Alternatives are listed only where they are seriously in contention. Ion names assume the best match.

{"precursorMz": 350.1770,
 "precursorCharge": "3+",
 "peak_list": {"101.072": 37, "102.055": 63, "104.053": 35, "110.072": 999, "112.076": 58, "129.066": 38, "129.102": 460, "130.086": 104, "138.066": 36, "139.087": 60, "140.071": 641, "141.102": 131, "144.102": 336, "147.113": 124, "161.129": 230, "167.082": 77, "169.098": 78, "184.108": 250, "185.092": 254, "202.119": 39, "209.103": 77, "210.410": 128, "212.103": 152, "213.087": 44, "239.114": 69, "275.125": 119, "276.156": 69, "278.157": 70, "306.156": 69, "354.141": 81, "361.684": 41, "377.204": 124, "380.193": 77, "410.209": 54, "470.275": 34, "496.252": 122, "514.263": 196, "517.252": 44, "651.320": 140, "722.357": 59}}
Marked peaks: no ion series assigned
Top hit: not identified
Observed mass: 1047.509 Da

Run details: organism=Bacillus subtilis subsp. subtilis str. 168. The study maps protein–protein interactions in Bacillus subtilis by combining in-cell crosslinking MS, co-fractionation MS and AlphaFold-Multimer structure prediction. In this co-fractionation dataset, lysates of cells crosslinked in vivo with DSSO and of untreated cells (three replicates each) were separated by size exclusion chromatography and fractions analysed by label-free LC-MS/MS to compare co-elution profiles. Recorded for this sample: strain: 168. Cleavage enzyme: trypsin. Spectra from Q Exactive.